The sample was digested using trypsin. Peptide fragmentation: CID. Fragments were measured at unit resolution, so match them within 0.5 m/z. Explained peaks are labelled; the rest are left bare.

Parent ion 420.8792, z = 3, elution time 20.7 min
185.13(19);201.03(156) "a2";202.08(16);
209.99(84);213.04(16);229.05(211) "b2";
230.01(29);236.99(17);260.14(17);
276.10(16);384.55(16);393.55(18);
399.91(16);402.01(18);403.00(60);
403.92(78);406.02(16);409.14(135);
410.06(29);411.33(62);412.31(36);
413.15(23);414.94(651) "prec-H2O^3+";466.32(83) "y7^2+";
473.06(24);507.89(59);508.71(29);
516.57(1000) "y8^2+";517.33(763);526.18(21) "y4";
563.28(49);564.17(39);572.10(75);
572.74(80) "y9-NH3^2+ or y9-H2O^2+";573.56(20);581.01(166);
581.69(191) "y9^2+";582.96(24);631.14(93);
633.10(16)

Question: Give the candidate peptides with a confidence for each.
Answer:
1. VETYNQEHLK: 99%

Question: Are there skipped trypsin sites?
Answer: The peptide contains none.

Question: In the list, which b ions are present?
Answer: b2.